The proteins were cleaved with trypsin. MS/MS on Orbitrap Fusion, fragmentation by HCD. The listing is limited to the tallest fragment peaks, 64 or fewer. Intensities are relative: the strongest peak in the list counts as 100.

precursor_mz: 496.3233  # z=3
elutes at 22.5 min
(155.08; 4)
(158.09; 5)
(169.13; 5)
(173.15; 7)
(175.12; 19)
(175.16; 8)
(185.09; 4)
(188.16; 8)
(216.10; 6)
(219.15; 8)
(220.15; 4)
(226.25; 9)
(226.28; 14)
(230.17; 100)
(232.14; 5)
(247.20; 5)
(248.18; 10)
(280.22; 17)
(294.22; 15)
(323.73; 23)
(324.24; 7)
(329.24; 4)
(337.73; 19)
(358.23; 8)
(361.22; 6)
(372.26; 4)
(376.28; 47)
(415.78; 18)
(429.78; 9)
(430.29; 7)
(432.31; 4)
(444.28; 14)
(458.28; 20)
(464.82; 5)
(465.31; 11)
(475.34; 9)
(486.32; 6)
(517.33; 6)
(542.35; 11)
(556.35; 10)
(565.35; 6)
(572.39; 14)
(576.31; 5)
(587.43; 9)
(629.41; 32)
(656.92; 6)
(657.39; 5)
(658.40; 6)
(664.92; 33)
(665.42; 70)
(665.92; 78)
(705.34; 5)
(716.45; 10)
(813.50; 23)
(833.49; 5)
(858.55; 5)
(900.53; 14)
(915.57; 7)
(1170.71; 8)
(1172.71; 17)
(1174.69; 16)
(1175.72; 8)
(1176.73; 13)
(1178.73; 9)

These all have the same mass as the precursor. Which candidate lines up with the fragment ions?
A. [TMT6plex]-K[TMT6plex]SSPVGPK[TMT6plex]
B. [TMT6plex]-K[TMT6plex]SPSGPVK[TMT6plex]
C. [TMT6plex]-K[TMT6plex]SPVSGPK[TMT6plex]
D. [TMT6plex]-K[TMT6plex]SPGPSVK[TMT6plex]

B
Totals of matched b and y ions: 10 for A, 15 for B, 8 for C and 9 for D.

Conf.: 0.99
Assignments: y1 at 376.28 | y2 at 475.34 | y3 at 572.39 | y4 at 629.41 | y5 at 716.45 | y6 at 813.50 | y7 at 900.53 | b1 at 587.43 | b1^2+ at 294.22 | b2^2+ at 337.73 | b4 at 858.55 | b4^2+ at 429.78 | b5 at 915.57 | b5^2+ at 458.28 | b7^2+ at 556.35 | tag ion at 230.17